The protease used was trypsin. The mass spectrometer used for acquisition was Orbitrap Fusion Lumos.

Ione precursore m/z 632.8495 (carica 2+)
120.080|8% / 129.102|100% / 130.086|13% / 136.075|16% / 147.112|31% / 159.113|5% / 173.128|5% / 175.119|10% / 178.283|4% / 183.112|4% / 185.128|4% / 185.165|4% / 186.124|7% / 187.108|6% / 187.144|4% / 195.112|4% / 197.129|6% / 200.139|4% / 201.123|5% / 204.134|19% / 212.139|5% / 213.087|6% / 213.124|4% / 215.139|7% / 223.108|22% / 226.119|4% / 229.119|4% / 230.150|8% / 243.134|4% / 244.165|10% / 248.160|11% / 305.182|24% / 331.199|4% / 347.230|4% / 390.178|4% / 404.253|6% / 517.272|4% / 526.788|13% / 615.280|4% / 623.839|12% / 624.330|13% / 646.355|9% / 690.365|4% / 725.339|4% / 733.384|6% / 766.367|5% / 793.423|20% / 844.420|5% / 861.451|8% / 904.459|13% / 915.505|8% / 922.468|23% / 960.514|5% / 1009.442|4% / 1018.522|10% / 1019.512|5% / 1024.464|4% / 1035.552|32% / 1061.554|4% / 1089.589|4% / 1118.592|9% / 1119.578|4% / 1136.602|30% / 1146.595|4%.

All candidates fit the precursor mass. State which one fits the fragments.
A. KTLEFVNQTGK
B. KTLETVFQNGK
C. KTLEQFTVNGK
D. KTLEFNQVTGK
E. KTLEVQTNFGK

Best fit: D
b and y ions matched in the spectrum: 12 for A, 9 for B, 9 for C, 15 for D and 9 for E.

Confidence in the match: 0.99
Assigned peaks:
147.11  y1 +K
204.13  y2 +G
305.18  y3 +T
404.25  y4 +V
646.36  y6 +NQ
793.42  y7 +F
922.47  y8 +E
1035.55  y9 +L
1136.60  y10 +T
230.15  b2 +KT
733.38  b6
861.45  b7 +Q
960.51  b8 +V
1061.55  b9 +T
1118.59  b10 +G
129.10  y1-H2O
130.09  y1-NH3
186.12  y2-H2O
187.11  y2-NH3
904.46  y8-H2O
1018.52  y9-NH3
1119.58  y10-NH3
212.14  b2-H2O
213.12  b2-NH3
844.42  b7-NH3
623.84  precursor-H2O++
624.33  precursor-NH3++
173.13  VT-CO internal
183.11  VT-H2O internal
187.14  TL-CO internal
197.13  TL-H2O internal
201.12  VT internal
215.14  TL internal
243.13  LE internal
390.18  FNQ internal
120.08  F immonium